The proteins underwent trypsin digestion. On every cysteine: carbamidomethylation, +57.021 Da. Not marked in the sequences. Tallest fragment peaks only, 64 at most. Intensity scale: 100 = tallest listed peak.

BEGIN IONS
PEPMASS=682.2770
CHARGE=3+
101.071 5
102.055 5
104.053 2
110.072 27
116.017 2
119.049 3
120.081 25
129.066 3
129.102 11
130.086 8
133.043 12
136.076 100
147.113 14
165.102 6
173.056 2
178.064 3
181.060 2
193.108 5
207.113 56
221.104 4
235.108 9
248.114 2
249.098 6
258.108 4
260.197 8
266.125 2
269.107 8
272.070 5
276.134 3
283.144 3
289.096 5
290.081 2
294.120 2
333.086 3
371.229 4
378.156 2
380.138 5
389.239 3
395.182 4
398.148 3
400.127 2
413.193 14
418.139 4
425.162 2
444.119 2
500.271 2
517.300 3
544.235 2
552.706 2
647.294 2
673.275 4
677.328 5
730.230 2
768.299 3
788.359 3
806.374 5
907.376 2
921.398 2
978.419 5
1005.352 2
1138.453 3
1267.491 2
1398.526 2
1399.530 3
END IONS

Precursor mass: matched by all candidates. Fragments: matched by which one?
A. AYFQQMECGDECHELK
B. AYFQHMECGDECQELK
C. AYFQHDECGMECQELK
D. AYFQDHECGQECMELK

Option: B; peptide: AYFQHMECGDECQELK.

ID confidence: firm
Fragment annotation: 101.071 = imm(Q); 102.055 = imm(E); 104.053 = imm(M); 110.072 = imm(H); 120.081 = imm(F); 129.102 = y1-H2O; 130.086 = y1-NH3; 133.043 = imm(C(cam)); 136.076 = imm(Y); 147.113 = y1; 173.056 = GD internal; 207.113 = a2; 235.108 = b2; 258.108 = QE internal; 260.197 = y2; 266.125 = QH internal; 269.107 = HM internal; 272.070 = EC-H2O internal; 276.134 = FQ internal; 289.096 = CQ internal; 290.081 = EC internal; 333.086 = CGD internal; 371.229 = y3-H2O; 380.138 = HME-H2O internal; 389.239 = y3; 398.148 = HME internal; 400.127 = ECQ-H2O internal; 413.193 = FQH internal; 418.139 = ECQ internal; 500.271 = y4-NH3; 517.300 = y4; 544.235 = FQHM internal; 647.294 = b5; 677.328 = y5; 768.299 = y12++; 788.359 = y6-H2O; 806.374 = y6; 907.376 = b7; 921.398 = y7; 978.419 = y8; 1138.453 = y9; 1267.491 = y10; 1398.526 = y11; 1399.530 = y11 M+1